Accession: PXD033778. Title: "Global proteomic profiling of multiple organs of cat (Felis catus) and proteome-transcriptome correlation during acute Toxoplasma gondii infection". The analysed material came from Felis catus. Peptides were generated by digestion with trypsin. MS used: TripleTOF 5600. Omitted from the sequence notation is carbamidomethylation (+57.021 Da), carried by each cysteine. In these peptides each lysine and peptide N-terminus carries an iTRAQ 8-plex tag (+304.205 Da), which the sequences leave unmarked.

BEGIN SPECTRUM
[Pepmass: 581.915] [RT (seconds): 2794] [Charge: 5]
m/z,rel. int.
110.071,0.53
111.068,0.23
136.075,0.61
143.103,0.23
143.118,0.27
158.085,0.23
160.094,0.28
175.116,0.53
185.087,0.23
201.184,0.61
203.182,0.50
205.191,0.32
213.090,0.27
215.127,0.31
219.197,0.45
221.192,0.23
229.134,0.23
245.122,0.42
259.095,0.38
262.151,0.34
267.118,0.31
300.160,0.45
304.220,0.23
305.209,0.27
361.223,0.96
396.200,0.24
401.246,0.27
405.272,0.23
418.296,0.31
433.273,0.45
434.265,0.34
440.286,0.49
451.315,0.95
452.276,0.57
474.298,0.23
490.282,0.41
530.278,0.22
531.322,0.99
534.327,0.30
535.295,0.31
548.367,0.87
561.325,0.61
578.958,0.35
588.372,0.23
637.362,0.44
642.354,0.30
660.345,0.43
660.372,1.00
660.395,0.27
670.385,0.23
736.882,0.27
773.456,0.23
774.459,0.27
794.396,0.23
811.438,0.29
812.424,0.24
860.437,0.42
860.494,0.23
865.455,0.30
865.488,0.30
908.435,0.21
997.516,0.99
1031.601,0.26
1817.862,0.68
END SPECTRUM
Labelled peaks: 175.116 is y1 | 262.151 is y2 | 361.223 is y3 | 474.298 is y4 | 531.322 is y5 | 660.372 is y6 | 773.456 is y7 | 433.273 is b1 | 561.325 is b3 | 860.437 is b8 | 997.516 is b9 | 578.958 is b16^3+ | 245.122 is y2-17 | 642.354 is y6-18 | 811.438 is y15-18^2+ | 736.882 is b14-18^2+ | 1817.862 is b17-18 | 405.272 is a1 | 110.071 is immonium H
Putative peptide: QGAAGGGGHVGLSHEDTLALLEGLVSR
Match confidence: fairly high, 90%
Competing matches: none in contention
Chemical formula: C117[13C]7H205N38[15N]O41
Theoretical neutral mass: 2904.5360 Da
Intensity explained: 39%
Bond coverage: 12 of 26
Neutral mass: 2904.539 Da